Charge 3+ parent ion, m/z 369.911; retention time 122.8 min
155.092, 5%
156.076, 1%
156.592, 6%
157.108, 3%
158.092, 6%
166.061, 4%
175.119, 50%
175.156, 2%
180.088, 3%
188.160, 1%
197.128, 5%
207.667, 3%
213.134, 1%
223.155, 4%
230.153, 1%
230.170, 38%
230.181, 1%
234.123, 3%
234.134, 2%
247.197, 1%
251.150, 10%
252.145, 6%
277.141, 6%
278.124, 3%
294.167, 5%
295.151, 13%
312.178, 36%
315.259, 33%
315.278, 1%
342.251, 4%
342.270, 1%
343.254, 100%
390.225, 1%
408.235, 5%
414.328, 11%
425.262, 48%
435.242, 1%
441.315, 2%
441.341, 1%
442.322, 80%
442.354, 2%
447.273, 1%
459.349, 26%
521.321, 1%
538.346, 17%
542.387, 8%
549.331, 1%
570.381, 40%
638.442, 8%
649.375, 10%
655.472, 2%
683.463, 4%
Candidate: (tmt)-LVQILHR, probability 0.99
PTMs: a TMT 6/10/11-plex tag on the N-terminus
Elemental formula: C48[13C]4H91N14[15N]O11
Share of listed intensity explained: 85%
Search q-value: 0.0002
Protein match: Rap1 GTPase-GDP dissociation stimulator 1 (RAP1GDS1, P52306)
Location: 534-540
Organism: Homo sapiens
Measured neutral mass: 1106.711 Da
Residues whose order the peaks leave open: none
Labelled peaks: 156.592: y2++ | 157.108: y1-H2O | 158.092: y1-NH3 | 175.119: y1 | 213.134: y3++ | 223.155: internal LH-CO | 230.170: intact tag | 251.150: internal LH | 294.167: y2-H2O | 295.151: y2-NH3 | 312.178: y2 | 315.259: a1 | 343.254: b1 | 408.235: y3-NH3 | 414.328: a2 | 425.262: y3 | 442.322: b2 | 521.321: y4-NH3 | 538.346: y4 | 542.387: a3 | 570.381: b3 | 649.375: y5-NH3 | 655.472: a4 | 683.463: b4

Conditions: This sample is of Homo sapiens origin. Recorded for this sample: material: lung tissue; clinical group: never-smoker lung adenocarcinoma without EGFR or ALK alteration; extract: tryptic peptides, high-pH reversed-phase fraction, global proteome; fraction: 24. The protein sample was treated with trypsin for digestion. Spectra were recorded on Q Exactive using HCD fragmentation.